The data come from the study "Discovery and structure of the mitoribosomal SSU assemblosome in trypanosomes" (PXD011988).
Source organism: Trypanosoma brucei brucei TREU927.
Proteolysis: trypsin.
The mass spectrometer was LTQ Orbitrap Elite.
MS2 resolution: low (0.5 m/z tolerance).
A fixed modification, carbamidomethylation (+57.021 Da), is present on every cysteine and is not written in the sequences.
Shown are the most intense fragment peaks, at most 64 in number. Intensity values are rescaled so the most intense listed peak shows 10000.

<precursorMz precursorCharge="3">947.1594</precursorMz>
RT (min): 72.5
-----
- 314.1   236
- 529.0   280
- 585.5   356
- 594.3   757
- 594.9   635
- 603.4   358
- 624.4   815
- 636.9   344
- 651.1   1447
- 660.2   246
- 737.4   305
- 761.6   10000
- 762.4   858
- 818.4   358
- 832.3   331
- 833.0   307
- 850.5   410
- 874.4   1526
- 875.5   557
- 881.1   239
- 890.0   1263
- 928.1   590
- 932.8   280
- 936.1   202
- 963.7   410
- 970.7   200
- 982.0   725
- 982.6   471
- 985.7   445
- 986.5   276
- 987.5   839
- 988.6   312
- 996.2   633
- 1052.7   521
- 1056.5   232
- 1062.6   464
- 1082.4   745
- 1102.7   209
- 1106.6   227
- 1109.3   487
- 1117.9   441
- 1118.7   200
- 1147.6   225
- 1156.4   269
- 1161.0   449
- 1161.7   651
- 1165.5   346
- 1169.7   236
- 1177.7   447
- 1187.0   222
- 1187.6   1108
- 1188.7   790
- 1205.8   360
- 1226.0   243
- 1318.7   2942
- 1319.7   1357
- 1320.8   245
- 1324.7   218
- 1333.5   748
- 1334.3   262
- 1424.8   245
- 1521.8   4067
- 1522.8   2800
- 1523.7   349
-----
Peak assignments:
b11^2	603.4
b12-18^2	651.1
y14^2	761.6
b8	874.4
b8 isotope	875.5
b18^2	985.7
b9	987.5
b9 isotope	988.6
b20^2	1106.6
b11-18	1187.6
b11	1205.8
b12	1318.7
b12 isotope	1319.7
y13	1424.8
y14	1521.8
y14 isotope	1522.8
Leading candidate: RMSLESGILMSIPPVNDELEVGDPLK 90%
Formula: C123H207N31O41S2; Calculated mass: 2838.4507 Da; Matched intensity: 58%; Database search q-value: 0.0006; Source protein: KOW domain-containing protein (Tb03.30P12.320, Q57ZE0); Location: 239-264; Neutral mass: 2838.456 Da